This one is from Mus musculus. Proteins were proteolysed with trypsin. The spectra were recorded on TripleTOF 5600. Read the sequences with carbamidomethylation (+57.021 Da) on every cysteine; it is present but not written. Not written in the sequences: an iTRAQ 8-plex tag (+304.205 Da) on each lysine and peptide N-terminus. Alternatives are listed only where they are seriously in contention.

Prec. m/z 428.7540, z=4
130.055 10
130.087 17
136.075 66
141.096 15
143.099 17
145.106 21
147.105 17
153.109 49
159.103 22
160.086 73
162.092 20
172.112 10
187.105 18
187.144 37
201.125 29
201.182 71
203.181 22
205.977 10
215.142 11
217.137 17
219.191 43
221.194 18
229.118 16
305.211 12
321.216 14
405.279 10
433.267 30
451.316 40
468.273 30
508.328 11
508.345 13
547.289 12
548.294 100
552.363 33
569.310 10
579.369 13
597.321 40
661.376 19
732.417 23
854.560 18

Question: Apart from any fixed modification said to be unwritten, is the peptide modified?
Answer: No, none.

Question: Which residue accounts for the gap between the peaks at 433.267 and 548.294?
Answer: A difference of 115.027 is observed; it matches aspartate (D), residue mass 115.027.

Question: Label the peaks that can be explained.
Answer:
  451.316 y1
  552.363 y2
  433.267 b1
  548.294 b2
  661.376 b3
  732.417 b4
  405.279 a1
  305.211 intact tag

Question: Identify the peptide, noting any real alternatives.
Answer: QDLATLDVTK
Estimated probability: 0.99

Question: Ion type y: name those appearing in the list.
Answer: y1 and y2.

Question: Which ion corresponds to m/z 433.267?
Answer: That peak, m/z 433.267, is b1: the first residue (Q), charge 1+.

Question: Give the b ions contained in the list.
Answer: b1, b2, b3 and b4.

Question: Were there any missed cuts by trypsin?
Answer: No missed cleavages.